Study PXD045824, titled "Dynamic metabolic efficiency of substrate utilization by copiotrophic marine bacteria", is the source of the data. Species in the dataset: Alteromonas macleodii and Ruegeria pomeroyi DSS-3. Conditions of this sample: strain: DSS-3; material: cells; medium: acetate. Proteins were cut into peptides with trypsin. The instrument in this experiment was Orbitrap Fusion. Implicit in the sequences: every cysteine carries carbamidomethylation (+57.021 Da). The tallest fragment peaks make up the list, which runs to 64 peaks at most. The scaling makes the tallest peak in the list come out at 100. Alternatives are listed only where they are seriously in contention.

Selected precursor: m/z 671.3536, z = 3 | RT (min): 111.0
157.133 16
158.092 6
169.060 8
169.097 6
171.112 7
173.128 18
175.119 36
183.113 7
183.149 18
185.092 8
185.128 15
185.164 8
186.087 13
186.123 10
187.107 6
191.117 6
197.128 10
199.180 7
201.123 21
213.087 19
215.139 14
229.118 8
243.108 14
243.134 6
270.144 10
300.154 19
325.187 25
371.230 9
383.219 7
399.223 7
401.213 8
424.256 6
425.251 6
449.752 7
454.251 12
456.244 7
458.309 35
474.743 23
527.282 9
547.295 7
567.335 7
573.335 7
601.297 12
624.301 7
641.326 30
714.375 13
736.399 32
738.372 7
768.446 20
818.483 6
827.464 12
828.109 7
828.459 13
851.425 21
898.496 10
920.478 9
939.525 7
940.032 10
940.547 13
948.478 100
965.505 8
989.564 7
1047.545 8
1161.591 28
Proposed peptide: IADVGANPINVPDYDGLLR [secure]
PTMs: none | Formula: C89H142N24O29 | Calculated monoisotopic mass: 2011.0375 Da | Precursor error: +0.8 ppm | Share of listed intensity explained: 61% | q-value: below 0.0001 | Source protein: Methyltransferase, FkbM family (SPO2020, Q5LRV3) | Position in protein: 38-56 | Protein's organism: Ruegeria pomeroyi | Neutral mass: 2011.039 Da | Order not shown by the fragments: I1-A2, G16-L18
Fragment assignments:
- a2, 157.133
- y1-NH3, 158.092
- GL internal, 171.112
- y1, 175.119
- PD-CO internal, 185.092
- b2, 185.128
- AN internal, 186.087
- VP internal, 197.128
- PD internal, 213.087
- GAN internal, 243.108
- b3, 300.154
- NPI internal, 325.187
- a4, 371.230
- b4, 399.223
- PINV internal, 424.256
- b5, 456.244
- y4, 458.309
- y8++, 474.743
- b6, 527.282
- y5, 573.335
- b7-NH3, 624.301
- b7, 641.326
- y6, 736.399
- b8, 738.372
- y7, 851.425
- y8, 948.478
- b10, 965.505
- y9, 1047.545
- y10, 1161.591
Another precursor seems to contribute: LSSLLLLAEPER, 2+, precursor 670.89. Ions: b2 201.123, y3 401.213, y5 601.297, y6 714.375, y7 827.464, y8 940.547